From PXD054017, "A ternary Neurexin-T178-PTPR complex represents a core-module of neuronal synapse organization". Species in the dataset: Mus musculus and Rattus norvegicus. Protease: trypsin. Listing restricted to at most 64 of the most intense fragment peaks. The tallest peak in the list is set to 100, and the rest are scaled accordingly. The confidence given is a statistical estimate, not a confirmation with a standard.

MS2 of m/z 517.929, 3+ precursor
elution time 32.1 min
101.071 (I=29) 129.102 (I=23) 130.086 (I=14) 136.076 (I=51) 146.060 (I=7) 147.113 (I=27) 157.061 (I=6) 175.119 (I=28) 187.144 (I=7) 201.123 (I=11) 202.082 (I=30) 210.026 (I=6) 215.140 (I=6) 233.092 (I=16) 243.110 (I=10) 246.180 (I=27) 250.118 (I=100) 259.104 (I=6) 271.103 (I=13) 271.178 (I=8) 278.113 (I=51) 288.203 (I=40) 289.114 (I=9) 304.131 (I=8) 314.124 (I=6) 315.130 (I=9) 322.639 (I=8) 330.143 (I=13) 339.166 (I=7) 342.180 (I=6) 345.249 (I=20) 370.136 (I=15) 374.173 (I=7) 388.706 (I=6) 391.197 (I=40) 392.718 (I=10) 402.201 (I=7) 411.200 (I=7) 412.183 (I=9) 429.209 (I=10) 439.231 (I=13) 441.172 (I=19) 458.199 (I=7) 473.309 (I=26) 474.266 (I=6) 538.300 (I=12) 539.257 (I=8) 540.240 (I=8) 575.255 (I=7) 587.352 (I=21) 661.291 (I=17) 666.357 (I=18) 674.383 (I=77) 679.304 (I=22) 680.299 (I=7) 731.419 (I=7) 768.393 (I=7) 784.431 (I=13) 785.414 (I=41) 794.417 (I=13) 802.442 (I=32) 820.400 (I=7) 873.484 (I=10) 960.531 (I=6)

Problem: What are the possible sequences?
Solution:
  NYISNSAQSNGAVVK 0.99

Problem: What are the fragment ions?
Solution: 250.118: a2; 674.383: y7; 136.076: immonium Y; 278.113: b2; 785.414: y8-NH3; 391.197: b3; 802.442: y8; 202.082: internal SN; 101.071: immonium Q; 246.180: y2; 147.113: y1; 473.309: y5; 129.102: y1-H2O; 679.304: b6; 587.352: y6; 345.249: y3; 661.291: b6-H2O; 130.086: y1-NH3; 330.143: internal QSN; 784.431: y8-H2O; 271.103: internal SNS-H2O; 201.123: internal IS; 392.718: y8-H2O++; 243.110: internal NGA; 873.484: y9; 289.114: internal SNS; 402.201: internal ISNS; 374.173: b3-NH3; 259.104: internal SNG